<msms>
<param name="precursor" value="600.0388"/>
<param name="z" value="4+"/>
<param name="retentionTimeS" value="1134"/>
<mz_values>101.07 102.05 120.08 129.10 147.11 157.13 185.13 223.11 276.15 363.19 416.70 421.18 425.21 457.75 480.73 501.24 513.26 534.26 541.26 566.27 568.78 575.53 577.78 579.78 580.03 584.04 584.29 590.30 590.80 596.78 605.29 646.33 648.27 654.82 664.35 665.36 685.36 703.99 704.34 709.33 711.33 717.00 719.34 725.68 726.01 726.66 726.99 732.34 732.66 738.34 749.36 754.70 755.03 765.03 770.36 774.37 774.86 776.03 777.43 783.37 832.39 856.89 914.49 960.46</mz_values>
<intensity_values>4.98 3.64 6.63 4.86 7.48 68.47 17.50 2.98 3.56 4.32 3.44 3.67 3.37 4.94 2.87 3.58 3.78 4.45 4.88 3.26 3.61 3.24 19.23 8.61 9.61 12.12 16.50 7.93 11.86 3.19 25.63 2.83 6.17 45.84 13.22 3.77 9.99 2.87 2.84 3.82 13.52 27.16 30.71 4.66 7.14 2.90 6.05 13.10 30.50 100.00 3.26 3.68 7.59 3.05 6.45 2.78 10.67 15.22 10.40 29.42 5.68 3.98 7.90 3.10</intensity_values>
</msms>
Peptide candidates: {"ALSRQEM(ox)QEVQSSRSGRGGNFG": 0.90}
Mods: oxidation on M7
Elemental formula: C95H157N35O36S
Mass error: +0.4 ppm
Interpreted peaks: 101.07 [Imm-Q], 102.05 [Imm-E], 120.08 [Imm-F], 157.13 [a2], 185.13 [b2], 223.11 [y2], 416.70 [b7++], 480.73 [b8++], 501.24 [int(SRQE)], 541.26 [y11++], 584.04 [precursor-CH4SO++++], 584.29 [precursor-CH4SO++++ isotope], 596.78 [y12-NH3++], 605.29 [y12++], 654.82 [y13++], 685.36 [b6], 709.33 [y19+++], 719.34 [y14++], 725.68 [b20+++], 726.01 [b20+++ isotope], 738.34 [y20+++], 774.86 [y15-NH3++], 776.03 [y21+++], 783.37 [y15++], 832.39 [b7], 856.89 [y16++]

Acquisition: Sample from Homo sapiens. Spectra were acquired by HCD fragmentation.